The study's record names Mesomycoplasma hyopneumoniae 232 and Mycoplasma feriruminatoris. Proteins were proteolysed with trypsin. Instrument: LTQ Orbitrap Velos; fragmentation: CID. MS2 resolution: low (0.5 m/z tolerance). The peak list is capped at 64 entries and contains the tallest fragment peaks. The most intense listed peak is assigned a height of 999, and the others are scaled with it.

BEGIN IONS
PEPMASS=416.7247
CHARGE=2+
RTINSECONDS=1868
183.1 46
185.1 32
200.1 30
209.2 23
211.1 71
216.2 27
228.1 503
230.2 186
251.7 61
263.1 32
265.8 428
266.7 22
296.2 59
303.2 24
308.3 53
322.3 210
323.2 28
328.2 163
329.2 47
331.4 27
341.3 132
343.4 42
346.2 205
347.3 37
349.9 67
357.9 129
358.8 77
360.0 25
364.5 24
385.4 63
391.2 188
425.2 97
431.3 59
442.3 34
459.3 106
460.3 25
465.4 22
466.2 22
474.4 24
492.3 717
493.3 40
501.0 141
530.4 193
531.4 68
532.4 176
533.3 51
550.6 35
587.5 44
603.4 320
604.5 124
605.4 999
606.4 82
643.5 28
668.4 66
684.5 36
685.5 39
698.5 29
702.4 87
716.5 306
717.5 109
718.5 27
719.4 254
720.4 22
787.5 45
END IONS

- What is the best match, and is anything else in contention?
  1) INITKDE (99%)

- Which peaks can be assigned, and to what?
  y2 at 263.1, y3 at 391.2, y4 at 492.3, y5 at 605.4, y6 at 719.4, b2 at 228.1, b3 at 341.3, b4 at 442.3, b6 at 685.5, y4-H2O at 474.4, y6-NH3 at 702.4, b2-NH3 at 211.1, b4-NH3 at 425.2, b6-NH3 at 668.4, a2 at 200.1, y4 13C at 493.3, y5 13C at 606.4, y6 13C at 720.4

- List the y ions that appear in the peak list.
  y2, y3, y4, y5 and y6.

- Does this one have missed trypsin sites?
  Missed sites: 1, after K5.